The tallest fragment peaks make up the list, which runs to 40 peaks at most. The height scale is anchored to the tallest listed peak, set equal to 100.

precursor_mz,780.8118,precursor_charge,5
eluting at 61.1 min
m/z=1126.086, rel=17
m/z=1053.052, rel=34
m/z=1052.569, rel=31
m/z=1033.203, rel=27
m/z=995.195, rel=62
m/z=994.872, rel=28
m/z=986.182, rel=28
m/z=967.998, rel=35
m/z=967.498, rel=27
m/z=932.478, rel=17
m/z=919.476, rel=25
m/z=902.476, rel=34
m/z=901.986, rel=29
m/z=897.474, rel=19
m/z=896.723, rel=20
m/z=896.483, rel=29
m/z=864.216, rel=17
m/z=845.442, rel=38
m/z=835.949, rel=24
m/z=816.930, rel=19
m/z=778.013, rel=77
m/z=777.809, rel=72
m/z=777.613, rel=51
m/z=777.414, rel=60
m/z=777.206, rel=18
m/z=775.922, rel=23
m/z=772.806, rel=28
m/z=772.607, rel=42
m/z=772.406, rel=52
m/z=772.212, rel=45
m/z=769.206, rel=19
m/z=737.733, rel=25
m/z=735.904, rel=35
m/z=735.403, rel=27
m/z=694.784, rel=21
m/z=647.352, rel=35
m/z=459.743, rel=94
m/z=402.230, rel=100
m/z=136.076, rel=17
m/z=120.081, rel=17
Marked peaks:
| m/z | ion |
|---|---|
| 647.35 | y7 |
| 402.23 | y8(2+) +R |
| 459.74 | y9(2+) +D |
| 737.73 | y20(3+) |
| 845.44 | b14(2+) |
| 901.99 | b15(2+) +L |
| 967.50 | b16(2+) +M |
| 1126.09 | b19(2+) +LGF |
| 1033.20 | b26(3+) |
| 735.40 | y14-17(2+) |
| 816.93 | y15-17(2+) |
| 772.41 | b13-17(2+) |
| 777.21 | precursor-18(5+) |
| 777.41 | precursor-17(5+) |
| 120.08 | immonium F |
| 136.08 | immonium Y |
| 735.90 | y14-17(2+) M+1 |
| 777.61 | precursor-17(5+) M+1 |
| 777.81 | precursor-17(5+) M+2 |
| 778.01 | precursor-17(5+) M+3 |
| 968.00 | b16(2+) M+1 |
Proposed sequence: SSQEIQERLVRAYELMLGFYGIRLEDRGTGTVGR
ID confidence: 60%
Close rivals: anything else [40%]
Observed mass: 3899.023 Da

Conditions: Source organism: Homo sapiens. Proteins were subjected to digestion with trypsin. Peptide fragmentation: HCD.